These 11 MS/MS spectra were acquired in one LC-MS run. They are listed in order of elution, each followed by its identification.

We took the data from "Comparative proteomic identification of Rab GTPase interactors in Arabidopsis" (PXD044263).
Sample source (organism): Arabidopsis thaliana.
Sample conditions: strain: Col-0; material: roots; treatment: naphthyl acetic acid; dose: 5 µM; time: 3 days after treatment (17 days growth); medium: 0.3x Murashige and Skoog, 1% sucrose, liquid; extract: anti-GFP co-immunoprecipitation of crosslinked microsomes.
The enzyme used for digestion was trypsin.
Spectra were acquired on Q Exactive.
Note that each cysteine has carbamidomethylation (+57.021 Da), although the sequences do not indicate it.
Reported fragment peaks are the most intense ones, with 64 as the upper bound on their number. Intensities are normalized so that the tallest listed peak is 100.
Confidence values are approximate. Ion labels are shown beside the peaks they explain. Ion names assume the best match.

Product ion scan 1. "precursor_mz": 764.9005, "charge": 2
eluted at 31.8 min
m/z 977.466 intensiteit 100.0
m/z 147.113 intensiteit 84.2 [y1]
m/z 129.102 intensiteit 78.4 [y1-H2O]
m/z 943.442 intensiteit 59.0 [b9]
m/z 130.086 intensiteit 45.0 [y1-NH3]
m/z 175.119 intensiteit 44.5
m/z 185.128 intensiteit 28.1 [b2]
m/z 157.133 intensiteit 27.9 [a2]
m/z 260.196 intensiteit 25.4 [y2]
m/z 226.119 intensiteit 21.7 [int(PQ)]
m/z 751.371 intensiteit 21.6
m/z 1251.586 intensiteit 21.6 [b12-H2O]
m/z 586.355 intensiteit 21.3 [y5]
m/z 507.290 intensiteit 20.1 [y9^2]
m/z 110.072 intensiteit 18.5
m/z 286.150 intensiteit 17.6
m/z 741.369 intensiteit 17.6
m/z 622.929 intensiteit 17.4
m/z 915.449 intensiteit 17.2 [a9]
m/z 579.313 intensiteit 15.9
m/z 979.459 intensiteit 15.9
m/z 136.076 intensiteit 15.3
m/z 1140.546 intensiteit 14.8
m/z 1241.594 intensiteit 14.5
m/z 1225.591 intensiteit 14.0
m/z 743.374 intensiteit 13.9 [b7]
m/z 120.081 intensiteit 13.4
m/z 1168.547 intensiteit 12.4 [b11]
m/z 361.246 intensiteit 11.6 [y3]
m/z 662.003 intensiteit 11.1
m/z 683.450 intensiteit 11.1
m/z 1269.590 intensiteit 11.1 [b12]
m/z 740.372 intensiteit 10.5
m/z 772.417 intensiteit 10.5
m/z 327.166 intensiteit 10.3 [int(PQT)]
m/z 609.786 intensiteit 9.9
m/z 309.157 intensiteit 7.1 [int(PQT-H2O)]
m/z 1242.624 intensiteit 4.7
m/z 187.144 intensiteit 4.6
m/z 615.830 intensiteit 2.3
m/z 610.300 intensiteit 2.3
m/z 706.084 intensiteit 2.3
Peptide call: LADTDARAEPQTIK (confidence 99%)
Mods: none; Elemental formula: C64H109N19O24

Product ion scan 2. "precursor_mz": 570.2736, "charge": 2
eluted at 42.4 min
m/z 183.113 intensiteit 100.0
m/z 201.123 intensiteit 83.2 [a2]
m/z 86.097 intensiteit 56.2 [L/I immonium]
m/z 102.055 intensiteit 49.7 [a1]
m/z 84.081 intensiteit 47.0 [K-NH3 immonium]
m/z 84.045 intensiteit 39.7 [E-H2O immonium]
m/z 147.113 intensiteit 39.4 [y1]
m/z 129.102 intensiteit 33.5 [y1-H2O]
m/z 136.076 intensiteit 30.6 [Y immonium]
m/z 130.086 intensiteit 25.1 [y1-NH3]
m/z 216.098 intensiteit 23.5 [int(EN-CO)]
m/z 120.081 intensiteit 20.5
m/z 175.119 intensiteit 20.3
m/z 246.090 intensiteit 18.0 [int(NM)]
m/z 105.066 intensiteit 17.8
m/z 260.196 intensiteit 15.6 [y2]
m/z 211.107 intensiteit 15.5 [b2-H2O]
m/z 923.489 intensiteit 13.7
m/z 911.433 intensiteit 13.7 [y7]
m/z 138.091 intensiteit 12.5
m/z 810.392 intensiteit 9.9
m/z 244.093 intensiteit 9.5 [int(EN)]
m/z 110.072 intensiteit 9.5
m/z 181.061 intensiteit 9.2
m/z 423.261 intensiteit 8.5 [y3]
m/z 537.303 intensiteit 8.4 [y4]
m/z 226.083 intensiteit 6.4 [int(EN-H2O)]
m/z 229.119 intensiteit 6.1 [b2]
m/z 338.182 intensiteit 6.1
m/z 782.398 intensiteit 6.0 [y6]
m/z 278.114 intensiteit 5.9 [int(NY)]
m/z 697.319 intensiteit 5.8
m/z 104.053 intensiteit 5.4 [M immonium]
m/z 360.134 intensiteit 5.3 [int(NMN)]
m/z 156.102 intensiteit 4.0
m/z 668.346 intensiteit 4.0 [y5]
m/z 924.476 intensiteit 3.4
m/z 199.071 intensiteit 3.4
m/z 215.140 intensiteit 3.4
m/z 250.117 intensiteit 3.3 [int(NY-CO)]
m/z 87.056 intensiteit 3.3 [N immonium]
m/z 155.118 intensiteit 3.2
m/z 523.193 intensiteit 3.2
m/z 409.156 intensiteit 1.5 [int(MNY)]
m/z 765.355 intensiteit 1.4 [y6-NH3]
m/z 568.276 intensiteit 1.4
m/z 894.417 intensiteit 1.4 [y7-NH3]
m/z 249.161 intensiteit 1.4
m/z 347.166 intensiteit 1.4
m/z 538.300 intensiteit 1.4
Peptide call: EVENMNYLK (confidence 99%)
Mods: none; Elemental formula: C49H78N12O17S

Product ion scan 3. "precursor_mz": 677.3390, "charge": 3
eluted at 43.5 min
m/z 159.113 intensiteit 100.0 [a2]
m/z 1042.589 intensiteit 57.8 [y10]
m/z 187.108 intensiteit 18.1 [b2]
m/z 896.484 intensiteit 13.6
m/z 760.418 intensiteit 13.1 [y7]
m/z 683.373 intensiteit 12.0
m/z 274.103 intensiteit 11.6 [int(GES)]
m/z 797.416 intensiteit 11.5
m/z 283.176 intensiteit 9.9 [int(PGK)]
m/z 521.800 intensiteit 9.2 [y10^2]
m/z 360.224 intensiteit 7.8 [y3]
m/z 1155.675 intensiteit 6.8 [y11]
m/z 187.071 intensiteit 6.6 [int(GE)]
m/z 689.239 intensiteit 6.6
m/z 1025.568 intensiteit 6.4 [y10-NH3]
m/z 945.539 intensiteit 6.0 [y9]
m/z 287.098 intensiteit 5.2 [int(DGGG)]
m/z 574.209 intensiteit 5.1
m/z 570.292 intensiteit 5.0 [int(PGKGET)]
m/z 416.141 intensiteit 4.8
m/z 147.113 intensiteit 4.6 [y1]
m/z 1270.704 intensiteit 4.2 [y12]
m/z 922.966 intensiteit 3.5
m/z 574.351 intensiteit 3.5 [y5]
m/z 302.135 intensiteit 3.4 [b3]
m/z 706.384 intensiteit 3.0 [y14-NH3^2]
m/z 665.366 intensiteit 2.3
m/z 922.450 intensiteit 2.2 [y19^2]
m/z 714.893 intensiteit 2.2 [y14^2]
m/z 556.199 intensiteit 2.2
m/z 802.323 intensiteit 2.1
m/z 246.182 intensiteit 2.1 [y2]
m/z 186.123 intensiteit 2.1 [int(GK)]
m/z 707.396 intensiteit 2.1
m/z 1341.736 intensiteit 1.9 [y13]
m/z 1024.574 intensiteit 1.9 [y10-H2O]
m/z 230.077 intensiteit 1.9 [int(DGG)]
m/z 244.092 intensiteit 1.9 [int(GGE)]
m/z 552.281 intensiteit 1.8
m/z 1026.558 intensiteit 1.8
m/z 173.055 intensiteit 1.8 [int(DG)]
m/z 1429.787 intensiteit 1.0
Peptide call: SVDGGGESADLPGKGETINVK (confidence 99%)
Mods: none; Elemental formula: C84H140N24O34

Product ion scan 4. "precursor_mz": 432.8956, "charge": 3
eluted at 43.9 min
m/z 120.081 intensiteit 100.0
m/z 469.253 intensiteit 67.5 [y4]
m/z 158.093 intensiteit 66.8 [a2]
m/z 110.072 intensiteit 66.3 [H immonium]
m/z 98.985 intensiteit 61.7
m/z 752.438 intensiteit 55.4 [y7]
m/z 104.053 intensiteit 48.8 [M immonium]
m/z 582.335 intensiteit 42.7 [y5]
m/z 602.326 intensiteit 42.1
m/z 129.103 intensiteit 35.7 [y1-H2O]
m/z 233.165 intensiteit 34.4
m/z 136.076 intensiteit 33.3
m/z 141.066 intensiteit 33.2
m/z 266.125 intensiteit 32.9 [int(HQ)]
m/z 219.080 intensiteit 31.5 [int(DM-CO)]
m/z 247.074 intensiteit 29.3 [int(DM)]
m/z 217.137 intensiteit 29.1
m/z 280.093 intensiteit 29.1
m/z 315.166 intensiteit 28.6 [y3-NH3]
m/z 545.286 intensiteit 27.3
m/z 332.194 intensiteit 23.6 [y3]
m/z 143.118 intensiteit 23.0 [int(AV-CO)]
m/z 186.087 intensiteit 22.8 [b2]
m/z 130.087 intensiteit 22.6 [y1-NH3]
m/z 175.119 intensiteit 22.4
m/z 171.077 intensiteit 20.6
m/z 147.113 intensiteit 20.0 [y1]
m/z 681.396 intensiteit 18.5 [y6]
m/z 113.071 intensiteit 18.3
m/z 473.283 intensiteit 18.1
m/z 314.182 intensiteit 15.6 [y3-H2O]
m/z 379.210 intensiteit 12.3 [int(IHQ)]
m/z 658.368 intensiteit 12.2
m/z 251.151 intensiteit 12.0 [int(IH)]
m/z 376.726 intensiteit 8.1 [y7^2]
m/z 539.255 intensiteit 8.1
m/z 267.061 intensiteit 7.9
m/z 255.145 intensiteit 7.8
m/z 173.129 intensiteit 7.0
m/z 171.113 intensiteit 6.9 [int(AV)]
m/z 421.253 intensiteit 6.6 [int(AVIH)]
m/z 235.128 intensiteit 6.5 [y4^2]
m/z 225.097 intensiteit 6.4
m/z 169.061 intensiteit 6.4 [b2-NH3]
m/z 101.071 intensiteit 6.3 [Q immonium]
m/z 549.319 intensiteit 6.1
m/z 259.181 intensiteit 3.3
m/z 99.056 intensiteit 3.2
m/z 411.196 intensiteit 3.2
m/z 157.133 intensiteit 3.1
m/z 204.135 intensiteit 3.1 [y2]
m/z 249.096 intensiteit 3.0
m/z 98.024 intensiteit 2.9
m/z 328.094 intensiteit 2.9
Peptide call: NADMIAVIHQGK (confidence 99%)
Mods: none; Elemental formula: C55H93N17O17S

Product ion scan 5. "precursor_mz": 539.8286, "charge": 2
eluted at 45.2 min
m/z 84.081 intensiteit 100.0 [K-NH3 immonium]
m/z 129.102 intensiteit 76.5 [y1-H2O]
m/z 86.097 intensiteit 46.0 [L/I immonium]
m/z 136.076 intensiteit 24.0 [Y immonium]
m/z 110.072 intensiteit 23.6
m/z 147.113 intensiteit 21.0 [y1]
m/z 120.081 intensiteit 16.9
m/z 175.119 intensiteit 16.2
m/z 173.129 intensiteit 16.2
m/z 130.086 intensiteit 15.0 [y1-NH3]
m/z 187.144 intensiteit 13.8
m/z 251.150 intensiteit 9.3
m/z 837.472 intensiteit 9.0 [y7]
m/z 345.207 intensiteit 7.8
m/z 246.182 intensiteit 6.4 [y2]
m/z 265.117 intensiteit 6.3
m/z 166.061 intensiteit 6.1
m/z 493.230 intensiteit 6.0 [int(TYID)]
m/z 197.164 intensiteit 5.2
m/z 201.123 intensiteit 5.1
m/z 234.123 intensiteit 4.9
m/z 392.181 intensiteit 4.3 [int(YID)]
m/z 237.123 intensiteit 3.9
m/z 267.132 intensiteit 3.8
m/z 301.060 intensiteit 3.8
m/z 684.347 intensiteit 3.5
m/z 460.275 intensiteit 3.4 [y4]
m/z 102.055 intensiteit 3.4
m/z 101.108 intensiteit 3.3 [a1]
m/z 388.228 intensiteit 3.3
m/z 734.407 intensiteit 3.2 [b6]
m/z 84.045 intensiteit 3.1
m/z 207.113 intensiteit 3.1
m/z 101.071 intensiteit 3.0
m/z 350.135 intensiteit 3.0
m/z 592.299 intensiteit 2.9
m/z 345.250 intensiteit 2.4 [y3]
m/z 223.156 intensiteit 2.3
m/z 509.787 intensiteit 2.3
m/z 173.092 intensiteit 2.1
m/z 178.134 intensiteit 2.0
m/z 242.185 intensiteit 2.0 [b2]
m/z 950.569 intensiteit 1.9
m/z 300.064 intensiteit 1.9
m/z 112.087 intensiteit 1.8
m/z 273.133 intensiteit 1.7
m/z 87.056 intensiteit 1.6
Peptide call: KLTYIDVVK (confidence 99%)
Mods: none; Elemental formula: C51H87N11O14

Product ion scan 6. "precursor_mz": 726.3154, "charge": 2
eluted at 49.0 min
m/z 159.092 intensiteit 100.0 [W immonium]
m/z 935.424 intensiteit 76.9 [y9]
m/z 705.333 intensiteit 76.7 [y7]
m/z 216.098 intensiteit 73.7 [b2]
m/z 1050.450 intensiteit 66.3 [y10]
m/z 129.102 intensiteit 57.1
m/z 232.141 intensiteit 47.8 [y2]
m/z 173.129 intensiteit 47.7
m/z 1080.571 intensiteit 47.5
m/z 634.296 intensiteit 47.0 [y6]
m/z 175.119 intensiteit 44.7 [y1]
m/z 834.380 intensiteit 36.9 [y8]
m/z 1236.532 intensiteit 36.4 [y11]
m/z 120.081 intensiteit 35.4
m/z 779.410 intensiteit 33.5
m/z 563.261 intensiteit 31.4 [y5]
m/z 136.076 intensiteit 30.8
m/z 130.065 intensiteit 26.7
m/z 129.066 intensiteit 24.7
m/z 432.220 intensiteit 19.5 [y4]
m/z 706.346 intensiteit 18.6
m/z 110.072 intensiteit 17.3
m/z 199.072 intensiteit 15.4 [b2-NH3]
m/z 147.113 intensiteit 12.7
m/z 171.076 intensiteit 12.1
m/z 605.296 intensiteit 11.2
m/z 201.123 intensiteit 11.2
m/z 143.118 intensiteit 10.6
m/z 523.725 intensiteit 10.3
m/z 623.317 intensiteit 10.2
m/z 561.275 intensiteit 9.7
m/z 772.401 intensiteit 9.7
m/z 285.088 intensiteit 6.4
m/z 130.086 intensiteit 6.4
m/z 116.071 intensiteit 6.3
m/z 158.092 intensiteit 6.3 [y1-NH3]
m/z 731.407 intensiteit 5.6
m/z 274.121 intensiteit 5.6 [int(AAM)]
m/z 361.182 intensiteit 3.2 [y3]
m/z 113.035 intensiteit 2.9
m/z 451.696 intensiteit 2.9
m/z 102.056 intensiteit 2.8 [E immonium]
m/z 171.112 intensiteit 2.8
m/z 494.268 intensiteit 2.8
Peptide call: TNWDTEAAMAEGR (confidence 99%)
Mods: none; Elemental formula: C59H90N18O23S

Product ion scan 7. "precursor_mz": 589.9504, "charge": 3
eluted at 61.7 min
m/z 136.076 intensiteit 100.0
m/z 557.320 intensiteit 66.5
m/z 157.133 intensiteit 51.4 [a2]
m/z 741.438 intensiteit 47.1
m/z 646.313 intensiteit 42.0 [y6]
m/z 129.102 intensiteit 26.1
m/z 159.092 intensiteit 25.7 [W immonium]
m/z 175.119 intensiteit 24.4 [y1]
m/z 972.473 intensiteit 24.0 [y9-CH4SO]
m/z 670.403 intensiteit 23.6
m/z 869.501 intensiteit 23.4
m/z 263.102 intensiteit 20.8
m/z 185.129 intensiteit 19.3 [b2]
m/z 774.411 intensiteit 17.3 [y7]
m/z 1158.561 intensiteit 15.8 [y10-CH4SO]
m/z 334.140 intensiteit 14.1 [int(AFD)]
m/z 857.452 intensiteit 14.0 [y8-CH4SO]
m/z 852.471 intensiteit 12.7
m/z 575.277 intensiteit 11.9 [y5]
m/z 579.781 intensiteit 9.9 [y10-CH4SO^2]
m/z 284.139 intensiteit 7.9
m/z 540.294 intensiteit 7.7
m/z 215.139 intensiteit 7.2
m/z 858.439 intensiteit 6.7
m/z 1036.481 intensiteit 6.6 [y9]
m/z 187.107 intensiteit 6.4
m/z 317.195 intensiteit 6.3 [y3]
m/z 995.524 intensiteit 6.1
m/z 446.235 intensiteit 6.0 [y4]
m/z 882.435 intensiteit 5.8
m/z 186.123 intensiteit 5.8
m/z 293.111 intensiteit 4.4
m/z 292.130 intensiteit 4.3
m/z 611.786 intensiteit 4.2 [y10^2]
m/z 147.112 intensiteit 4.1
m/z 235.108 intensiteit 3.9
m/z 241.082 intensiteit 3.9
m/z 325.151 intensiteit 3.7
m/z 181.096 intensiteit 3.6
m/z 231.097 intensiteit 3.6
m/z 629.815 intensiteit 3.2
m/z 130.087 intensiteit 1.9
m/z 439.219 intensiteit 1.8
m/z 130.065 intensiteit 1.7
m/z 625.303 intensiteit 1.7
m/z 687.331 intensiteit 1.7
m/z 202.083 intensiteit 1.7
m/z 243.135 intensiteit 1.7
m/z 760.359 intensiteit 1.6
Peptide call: LAFDVWDM[Oxidation]KAEEAAR (confidence 99%)
Mods: oxidation on M8; Elemental formula: C78H118N20O25S
Looks chimeric with: SGYQALPWVR (2+), giving y4 (557.320), y5 (670.403), y6 (741.438), y7 (869.501)

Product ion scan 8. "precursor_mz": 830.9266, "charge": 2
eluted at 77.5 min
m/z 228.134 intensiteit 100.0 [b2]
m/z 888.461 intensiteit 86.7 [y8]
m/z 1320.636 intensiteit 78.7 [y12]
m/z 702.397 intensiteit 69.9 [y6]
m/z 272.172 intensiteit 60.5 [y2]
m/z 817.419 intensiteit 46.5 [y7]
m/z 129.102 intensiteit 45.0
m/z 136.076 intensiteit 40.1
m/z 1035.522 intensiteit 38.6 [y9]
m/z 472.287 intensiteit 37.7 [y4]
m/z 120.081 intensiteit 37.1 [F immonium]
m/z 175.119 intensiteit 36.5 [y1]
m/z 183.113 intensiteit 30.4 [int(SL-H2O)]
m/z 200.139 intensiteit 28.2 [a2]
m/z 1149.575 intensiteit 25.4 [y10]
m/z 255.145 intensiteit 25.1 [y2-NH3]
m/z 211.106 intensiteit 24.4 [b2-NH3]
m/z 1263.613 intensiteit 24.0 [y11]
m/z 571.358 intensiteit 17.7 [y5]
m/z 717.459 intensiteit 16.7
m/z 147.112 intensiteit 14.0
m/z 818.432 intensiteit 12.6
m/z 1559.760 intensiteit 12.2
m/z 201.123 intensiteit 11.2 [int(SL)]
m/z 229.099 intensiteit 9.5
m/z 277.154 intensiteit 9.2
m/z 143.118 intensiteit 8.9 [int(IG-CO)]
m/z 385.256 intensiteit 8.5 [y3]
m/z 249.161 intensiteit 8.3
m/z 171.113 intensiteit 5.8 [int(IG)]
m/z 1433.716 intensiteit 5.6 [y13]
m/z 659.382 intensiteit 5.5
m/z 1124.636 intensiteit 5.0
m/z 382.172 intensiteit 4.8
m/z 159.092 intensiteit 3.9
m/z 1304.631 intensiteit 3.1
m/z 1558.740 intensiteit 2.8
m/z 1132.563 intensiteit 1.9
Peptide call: LNIGNNFADMVSLPR (confidence 99%)
Mods: none; Elemental formula: C72H117N21O22S

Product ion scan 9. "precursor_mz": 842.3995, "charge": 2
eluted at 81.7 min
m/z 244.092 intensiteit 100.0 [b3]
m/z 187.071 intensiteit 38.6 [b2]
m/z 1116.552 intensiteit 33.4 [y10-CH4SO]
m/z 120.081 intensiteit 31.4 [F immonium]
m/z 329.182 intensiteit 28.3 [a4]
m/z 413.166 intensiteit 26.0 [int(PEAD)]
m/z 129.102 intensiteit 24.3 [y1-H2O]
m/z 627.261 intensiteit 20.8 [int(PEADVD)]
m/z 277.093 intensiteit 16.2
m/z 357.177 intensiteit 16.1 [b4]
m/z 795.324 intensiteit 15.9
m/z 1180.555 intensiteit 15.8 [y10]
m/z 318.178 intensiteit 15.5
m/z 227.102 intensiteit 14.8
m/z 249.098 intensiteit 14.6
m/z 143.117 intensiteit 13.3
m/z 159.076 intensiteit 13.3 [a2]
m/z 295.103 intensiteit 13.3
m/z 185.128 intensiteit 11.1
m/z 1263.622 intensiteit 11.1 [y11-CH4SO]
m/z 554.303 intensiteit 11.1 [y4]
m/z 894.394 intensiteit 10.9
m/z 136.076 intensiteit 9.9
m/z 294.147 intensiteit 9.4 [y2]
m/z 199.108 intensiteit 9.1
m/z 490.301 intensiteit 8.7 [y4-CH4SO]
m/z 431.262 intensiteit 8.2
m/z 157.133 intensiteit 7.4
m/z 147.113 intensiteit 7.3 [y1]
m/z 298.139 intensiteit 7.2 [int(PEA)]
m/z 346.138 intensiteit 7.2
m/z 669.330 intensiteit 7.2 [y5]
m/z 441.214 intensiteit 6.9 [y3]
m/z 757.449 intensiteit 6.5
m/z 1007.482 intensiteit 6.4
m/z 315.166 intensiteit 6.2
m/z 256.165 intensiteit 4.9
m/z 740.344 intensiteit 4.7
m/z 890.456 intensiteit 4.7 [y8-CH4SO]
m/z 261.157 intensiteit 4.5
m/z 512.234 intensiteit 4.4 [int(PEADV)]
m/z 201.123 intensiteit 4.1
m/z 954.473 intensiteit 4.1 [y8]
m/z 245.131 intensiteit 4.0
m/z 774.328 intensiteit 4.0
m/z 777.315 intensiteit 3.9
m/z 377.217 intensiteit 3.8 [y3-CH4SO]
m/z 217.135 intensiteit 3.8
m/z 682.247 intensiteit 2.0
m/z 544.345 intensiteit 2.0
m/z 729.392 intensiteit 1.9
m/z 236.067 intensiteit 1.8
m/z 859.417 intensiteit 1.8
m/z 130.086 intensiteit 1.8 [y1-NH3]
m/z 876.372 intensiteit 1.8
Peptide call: DAGIFPEADVDLFM[Oxidation]K (confidence 99%)
Mods: oxidation on M14; Elemental formula: C76H114N16O25S

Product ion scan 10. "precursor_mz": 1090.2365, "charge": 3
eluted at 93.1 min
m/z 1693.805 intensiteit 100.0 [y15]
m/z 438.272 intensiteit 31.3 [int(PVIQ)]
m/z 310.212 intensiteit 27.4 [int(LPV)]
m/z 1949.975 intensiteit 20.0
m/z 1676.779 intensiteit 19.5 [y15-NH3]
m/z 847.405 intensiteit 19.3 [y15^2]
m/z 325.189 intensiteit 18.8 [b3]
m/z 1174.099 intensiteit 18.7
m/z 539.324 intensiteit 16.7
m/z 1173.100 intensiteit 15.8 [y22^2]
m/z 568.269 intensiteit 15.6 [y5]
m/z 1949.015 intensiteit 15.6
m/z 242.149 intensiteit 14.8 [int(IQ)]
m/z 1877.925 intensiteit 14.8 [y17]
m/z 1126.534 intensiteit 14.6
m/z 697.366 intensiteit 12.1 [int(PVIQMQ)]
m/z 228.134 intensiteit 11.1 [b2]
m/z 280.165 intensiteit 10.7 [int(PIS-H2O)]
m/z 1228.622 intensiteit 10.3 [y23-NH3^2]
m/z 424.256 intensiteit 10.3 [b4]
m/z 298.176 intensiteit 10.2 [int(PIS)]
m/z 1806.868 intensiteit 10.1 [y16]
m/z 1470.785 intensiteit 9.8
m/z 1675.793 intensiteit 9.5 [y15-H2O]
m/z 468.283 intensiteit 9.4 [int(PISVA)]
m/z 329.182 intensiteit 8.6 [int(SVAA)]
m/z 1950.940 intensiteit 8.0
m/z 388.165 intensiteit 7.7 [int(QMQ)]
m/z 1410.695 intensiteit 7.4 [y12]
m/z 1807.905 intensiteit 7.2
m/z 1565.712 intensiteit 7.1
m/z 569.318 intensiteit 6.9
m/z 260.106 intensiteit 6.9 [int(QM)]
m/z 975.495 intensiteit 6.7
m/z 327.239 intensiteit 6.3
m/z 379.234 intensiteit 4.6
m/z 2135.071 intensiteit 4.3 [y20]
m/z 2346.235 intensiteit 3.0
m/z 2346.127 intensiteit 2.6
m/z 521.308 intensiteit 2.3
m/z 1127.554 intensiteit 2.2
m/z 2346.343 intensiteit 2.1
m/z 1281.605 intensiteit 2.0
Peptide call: NLPVIQMQPISVAAIPADELRDITDNYGSK (confidence 90%)
Mods: none; Elemental formula: C143H234N38O47S

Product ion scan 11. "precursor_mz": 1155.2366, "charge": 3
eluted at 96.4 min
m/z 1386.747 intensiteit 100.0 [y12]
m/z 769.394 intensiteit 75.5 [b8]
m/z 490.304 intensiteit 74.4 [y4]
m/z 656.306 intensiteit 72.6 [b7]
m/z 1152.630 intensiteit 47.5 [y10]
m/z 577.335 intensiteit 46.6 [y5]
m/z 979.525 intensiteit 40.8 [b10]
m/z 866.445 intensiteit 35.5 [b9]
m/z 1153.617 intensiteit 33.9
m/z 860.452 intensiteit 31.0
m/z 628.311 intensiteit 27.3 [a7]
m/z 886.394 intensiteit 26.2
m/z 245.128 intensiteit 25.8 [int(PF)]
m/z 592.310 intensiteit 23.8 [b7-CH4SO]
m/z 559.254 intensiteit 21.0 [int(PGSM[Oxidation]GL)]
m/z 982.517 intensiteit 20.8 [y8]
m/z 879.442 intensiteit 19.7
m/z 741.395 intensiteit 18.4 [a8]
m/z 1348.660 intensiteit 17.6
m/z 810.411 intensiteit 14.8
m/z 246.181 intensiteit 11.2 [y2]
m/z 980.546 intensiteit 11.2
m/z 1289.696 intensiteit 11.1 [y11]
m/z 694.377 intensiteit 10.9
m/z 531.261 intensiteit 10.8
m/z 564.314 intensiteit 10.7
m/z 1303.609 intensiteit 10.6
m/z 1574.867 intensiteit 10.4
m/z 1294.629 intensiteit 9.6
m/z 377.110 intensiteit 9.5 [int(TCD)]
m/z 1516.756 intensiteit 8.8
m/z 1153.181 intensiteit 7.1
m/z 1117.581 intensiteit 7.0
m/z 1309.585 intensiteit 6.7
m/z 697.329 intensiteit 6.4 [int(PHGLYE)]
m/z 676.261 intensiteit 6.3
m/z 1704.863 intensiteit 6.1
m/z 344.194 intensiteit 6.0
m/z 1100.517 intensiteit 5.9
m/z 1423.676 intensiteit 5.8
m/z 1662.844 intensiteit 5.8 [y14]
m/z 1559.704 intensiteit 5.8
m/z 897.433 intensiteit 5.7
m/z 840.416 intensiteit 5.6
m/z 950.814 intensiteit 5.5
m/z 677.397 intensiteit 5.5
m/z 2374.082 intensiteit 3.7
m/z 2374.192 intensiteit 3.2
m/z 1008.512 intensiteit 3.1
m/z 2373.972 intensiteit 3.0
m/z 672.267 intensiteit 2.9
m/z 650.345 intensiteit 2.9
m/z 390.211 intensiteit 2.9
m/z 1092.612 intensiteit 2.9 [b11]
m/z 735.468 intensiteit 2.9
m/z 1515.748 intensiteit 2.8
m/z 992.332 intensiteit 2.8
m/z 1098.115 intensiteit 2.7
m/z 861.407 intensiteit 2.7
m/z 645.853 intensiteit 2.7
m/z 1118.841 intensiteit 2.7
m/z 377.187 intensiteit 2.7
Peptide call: LPPGSM[Oxidation]GLPIIGETCDFFEPHGLYEISPFVK (confidence 90%)
Mods: oxidation on M6; Elemental formula: C161H239N35O46S2